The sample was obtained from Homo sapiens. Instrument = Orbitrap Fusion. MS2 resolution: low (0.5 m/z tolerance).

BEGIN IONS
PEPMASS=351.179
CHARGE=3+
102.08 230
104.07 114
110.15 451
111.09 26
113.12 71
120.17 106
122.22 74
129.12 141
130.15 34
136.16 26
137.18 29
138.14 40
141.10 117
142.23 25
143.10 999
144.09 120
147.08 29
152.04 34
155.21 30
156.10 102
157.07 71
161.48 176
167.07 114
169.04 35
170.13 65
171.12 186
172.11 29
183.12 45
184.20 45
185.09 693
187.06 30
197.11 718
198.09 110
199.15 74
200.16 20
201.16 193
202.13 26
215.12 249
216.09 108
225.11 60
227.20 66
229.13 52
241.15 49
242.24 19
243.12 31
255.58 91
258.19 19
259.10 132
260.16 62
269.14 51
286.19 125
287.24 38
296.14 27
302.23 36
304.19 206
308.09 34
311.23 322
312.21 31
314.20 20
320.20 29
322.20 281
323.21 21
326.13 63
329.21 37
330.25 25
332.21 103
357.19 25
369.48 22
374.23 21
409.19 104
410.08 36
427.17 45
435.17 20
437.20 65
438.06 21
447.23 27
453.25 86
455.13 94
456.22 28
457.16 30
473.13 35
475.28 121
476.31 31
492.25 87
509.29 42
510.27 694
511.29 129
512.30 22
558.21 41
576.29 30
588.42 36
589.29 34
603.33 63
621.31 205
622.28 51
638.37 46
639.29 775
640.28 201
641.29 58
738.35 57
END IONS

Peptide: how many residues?
Residue count: 9.

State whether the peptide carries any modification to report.
Yes. On the peptide: a heavy SILAC label on R9.

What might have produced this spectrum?
ELAVEGMHR(+10) [99%]

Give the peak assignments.
a1 at 102.08, immonium M at 104.07, immonium H at 110.15, y1-H2O at 167.07, y1 at 185.09, a2 at 215.12, b2 at 243.12, y4^2 at 255.58, a3 at 286.19, y2-H2O at 304.19, y5-H2O^2 at 311.23, b3 at 314.20, y2 at 322.20, y3 at 453.25, y4 at 510.27, y4 iso1 at 511.29, y5 at 639.29, y5 iso1 at 640.28, y6 at 738.35

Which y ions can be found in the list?
y1, y2, y3, y4, y5 and y6.

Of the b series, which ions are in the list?
b2 and b3.